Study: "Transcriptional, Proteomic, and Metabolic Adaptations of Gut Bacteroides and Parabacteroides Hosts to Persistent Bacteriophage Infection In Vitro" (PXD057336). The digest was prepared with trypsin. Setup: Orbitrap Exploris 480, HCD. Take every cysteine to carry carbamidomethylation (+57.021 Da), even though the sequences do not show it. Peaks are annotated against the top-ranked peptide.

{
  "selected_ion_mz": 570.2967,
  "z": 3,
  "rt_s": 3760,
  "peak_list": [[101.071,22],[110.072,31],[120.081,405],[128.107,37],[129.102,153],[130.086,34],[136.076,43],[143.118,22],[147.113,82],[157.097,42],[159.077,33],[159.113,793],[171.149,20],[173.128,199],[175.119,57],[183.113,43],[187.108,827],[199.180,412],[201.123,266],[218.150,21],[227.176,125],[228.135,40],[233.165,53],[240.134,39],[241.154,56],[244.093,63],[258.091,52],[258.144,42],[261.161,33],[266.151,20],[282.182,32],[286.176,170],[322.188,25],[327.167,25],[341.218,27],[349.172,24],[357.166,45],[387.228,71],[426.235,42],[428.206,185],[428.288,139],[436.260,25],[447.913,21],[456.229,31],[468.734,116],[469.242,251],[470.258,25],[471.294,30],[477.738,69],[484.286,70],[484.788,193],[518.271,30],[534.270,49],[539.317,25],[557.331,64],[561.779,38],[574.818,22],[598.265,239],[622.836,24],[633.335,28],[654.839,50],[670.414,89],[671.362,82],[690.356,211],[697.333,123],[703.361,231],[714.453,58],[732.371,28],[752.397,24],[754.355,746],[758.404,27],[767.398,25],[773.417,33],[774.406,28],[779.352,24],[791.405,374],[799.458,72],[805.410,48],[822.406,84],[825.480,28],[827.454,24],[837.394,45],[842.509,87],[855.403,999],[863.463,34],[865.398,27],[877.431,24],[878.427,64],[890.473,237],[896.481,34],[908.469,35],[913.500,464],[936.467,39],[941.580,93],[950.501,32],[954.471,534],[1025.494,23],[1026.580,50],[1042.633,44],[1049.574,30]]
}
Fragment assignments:
120.08 immonium F
129.10 a2
130.09 y1-NH3
147.11 y1
157.10 b2
187.11 y2-NH3
469.24 y13 3+
518.27 y14 3+
574.82 y11 2+
622.84 b11 2+
654.84 y12 2+
671.36 y13-CH4SO 2+
703.36 y13 2+
758.40 y8-CH4SO
805.41 y15 2+
822.41 y8
950.50 y9
1049.57 y10
Best match: VGFPCVVKPLM(+15.99)SSSGK
Posterior probability: 99%
Not ruled out: -
Modifications: oxidation on M11; Chemical formula: C75H125N19O22S2; Calculated monoisotopic mass: 1707.8688 Da; Precursor mass error: -0.3 ppm; Share of listed intensity explained: 21%; Stretches of unproven order: P9-M11, S12-G15
Probable co-eluting peptide: IINEIEPLAK (2+), giving y2 218.15, b2 227.18, b3 341.22, y4 428.29, y5 557.33, y6 670.41, y7 799.46, y8 913.50, y9 1026.58